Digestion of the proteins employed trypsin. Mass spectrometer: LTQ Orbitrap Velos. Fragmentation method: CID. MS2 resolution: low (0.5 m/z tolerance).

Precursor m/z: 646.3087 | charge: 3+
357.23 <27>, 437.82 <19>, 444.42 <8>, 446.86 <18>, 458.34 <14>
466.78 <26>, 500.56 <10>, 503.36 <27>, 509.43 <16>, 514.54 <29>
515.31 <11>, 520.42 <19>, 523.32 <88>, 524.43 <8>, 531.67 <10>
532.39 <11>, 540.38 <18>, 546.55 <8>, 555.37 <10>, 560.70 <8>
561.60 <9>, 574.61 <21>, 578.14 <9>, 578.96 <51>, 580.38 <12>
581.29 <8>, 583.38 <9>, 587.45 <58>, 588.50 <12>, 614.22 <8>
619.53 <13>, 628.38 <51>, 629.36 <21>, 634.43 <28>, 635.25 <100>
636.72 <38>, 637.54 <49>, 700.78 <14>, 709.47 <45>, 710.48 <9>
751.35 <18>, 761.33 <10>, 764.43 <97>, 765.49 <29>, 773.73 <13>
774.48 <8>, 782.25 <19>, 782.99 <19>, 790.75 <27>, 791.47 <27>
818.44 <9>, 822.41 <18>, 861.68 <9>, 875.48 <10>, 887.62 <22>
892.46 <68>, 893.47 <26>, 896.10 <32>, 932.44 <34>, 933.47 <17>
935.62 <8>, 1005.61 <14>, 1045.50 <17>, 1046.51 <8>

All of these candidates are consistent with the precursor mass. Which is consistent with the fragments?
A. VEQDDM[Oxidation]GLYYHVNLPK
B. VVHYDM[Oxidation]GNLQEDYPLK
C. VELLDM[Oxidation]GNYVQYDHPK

Option B.

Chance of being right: 99%
Marked peaks:
ion	m/z
y3	357.23
y7++	446.86
b8++	466.78
y8++ or y4-NH3	503.36
y4	520.42
b9++	523.32
b10++	587.45
b5	614.22
y5	635.25
b12++	709.47
b6	761.33
y6	764.43
y6 13C	765.49
b7	818.44
y7-NH3	875.48
y7	892.46
y7 13C	893.47
b15++	896.10
b8	932.44
b8 13C	933.47
y8	1005.61
b9	1045.50
b9 13C	1046.51